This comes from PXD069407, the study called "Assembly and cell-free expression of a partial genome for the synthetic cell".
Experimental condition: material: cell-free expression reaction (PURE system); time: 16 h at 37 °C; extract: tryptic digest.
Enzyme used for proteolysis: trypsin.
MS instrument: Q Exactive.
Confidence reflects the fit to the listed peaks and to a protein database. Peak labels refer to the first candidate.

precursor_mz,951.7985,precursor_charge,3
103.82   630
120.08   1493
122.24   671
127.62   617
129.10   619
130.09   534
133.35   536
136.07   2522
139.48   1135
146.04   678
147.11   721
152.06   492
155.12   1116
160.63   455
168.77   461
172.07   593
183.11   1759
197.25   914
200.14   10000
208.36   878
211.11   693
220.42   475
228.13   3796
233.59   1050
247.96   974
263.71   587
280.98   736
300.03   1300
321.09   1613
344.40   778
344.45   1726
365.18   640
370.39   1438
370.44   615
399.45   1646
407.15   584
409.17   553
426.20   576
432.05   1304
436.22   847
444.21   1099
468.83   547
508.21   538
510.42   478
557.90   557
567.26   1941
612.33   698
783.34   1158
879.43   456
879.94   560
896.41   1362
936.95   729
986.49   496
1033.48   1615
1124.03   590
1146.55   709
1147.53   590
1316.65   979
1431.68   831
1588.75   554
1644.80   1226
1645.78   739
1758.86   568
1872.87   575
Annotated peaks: a2 at 200.14, b2 at 228.13, imm(Y) at 136.07, y4 at 567.26, y8 at 1033.48, imm(F) at 120.08, y7 at 896.41, y15 at 1644.80, y6 at 783.34, b4 at 444.21, y11 at 1316.65, y3 at 436.22, y12 at 1431.68, y17 2+ at 936.95, y1 at 147.11, y9 at 1146.55, b2-NH3 at 211.11, y2 at 365.18, y1-H2O at 129.10, y21 2+ at 1124.03, int(DYGA) at 407.15, b4-H2O at 426.20, y17 at 1872.87, y16 2+ M+1 at 879.94, y1-NH3 at 130.09, y18 2+ at 986.49, y16 2+ at 879.43
Assignment: NLTDYGAFVDLGGVDGLLHITDMAW[Dioxidation]K
ID confidence: probable
Chemical formula: C128H193N31O41S; Theoretical neutral mass: 2852.3691 Da; Matched intensity: 55%; Bonds covered: 17 of 25; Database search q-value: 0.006; Source protein: Small ribosomal subunit protein bS1 (rpsA, P0AG69); Residues: 201-226; Order not shown by the fragments: N1-L2, T3-D4, G6-F8, G12-V14, G16-L17, T21-D22